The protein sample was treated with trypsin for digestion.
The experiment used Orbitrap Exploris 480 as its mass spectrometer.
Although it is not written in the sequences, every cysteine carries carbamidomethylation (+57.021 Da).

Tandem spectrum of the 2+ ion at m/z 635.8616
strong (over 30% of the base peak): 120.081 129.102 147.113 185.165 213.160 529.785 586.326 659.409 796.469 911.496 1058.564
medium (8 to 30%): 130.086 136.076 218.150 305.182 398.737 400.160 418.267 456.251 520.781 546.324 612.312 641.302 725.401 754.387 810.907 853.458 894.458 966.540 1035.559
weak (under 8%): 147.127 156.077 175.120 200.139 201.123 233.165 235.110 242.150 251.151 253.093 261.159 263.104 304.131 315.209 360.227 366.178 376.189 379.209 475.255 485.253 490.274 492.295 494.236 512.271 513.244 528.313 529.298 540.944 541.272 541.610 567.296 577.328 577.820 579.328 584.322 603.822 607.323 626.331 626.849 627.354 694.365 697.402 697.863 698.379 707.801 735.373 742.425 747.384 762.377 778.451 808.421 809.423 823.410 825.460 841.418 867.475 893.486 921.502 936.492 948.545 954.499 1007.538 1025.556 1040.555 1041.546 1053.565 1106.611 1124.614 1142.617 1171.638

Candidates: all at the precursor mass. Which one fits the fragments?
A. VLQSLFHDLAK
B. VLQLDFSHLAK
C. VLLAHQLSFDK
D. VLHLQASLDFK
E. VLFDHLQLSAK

Result: E, VLFDHLQLSAK. b and y ions matched to peaks: 10 for A, 9 for B, 7 for C, 9 for D and 23 for E.

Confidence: very high
Matched peaks:
147.11,y1
218.15,y2
305.18,y3
418.27,y4
546.32,y5
659.41,y6
796.47,y7
398.74,y7^2+
911.50,y8
456.25,y8^2+
1058.56,y9
529.79,y9^2+
1171.64,y10
586.33,y10^2+
213.16,b2
360.23,b3
475.26,b4
612.31,b5
725.40,b6
853.46,b7
966.54,b8
1053.57,b9
1124.61,b10
129.10,y1-H2O
130.09,y1-NH3
200.14,y2-H2O
201.12,y2-NH3
528.31,y5-H2O
529.30,y5-NH3
778.45,y7-H2O
893.49,y8-H2O
1040.56,y9-H2O
1041.55,y9-NH3
520.78,y9-H2O^2+
577.33,y10-H2O^2+
577.82,y10-NH3^2+
1035.56,b9-H2O
185.17,a2
584.32,a5
697.40,a6
825.46,a7
627.35,precursor-NH3^2+
233.17,internal LF-CO
235.11,internal FD-CO
242.15,internal LQ
251.15,internal HL
253.09,internal DH
261.16,internal LF
263.10,internal FD
366.18,internal DHL
376.19,internal LFD
379.21,internal HLQ
400.16,internal FDH
492.30,internal HLQL
494.24,internal DHLQ
513.24,internal LFDH
120.08,immonium F